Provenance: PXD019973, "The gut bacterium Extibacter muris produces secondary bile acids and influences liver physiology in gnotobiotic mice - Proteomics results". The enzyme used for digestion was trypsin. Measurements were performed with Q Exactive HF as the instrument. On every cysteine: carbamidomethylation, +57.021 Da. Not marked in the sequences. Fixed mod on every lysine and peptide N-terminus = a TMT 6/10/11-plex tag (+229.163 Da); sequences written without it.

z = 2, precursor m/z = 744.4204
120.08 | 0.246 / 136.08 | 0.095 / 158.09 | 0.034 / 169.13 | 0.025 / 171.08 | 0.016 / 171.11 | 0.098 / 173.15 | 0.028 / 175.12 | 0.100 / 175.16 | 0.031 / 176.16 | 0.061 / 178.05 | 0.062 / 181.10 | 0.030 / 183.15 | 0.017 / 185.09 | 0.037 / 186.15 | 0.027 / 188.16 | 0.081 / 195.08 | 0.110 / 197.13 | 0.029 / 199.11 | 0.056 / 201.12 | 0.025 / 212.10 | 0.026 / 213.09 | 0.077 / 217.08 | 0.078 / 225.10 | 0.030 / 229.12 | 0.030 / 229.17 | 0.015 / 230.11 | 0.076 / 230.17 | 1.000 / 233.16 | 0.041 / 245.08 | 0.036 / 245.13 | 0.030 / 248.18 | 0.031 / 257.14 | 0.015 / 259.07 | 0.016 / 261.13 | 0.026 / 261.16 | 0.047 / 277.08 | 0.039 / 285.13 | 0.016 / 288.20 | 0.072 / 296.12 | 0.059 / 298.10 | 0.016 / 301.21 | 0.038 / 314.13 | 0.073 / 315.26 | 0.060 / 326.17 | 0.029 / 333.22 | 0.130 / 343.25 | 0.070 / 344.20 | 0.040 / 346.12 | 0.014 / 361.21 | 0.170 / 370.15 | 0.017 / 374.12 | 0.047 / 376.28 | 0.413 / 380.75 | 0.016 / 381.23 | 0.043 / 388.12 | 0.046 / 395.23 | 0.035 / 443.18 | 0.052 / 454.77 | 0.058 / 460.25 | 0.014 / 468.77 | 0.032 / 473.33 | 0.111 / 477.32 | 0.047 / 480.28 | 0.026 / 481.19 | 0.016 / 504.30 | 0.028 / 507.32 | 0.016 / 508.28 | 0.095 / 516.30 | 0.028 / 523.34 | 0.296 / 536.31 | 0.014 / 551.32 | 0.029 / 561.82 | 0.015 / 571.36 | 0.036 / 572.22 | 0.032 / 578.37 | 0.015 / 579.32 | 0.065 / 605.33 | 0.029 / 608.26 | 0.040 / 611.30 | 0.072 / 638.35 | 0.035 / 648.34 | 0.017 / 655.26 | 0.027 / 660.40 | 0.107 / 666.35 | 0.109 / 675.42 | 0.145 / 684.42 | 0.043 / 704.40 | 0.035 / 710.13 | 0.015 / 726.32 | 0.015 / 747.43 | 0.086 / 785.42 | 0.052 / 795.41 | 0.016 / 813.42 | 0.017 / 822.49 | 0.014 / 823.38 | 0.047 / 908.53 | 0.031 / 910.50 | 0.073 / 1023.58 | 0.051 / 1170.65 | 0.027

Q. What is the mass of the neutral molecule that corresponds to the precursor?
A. The m/z less the proton mass (1.00728), all multiplied by 2, is 1486.826 Da.

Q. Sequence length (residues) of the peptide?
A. 9 residues long.

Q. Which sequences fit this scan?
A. MFASFPTTK [very strong, 99%]

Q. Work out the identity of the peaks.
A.
  120.08 imm(F)
  230.17 intact tag
  333.22 a1
  361.21 b1
  376.28 y1
  477.32 y2
  480.28 a2
  508.28 b2
  551.32 a3
  578.37 y3
  579.32 b3
  638.35 a4
  648.34 b4-H2O
  666.35 b4
  675.42 y4
  785.42 a5
  795.41 b5-H2O
  813.42 b5
  822.49 y5

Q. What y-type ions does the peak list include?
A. y1, y2, y3, y4 and y5.